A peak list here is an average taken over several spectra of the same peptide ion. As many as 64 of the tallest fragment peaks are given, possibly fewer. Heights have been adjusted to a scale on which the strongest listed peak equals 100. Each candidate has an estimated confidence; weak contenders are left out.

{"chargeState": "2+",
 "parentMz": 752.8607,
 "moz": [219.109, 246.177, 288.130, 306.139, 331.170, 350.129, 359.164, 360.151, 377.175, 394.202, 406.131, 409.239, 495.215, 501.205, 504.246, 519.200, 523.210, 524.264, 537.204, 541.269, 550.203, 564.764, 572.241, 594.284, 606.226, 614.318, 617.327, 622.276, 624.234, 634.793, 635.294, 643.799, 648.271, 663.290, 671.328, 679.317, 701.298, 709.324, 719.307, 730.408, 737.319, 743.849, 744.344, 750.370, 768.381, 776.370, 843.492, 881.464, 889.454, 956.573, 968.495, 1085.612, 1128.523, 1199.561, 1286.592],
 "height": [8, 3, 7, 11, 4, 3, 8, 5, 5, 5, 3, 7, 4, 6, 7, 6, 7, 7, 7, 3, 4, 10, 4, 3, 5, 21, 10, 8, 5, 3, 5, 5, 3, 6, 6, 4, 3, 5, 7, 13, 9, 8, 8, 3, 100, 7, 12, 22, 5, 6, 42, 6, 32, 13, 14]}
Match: FASAC[+57.0215]SLPFDYVK 0.99
Chemical formula: C70H101N15O20S | Share of listed intensity explained: 73%
Ion assignments:
  219.109 b2
  246.177 y2
  288.130 b3-18
  306.139 b3
  359.164 b4-18
  360.151 int PFD
  377.175 b4
  406.131 int SAC[+57.0215]S
  409.239 y3
  523.210 int PFDY
  524.264 y4
  537.204 b5
  564.764 y9^2+
  606.226 b6-18
  622.276 int PFDYV
  624.234 b6
  634.793 y11-18^2+
  643.799 y11^2+
  671.328 y5
  679.317 y12^2+
  709.324 a7
  719.307 b7-18
  737.319 b7
  743.849 prec-18^2+
  744.344 prec-18^2+ M+1
  750.370 y6-18
  768.381 y6
  881.464 y7
  968.495 y8
  1128.523 y9
  1199.561 y10
  1286.592 y11

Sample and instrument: The sample was taken from Zea mays. The fragments were produced by CID.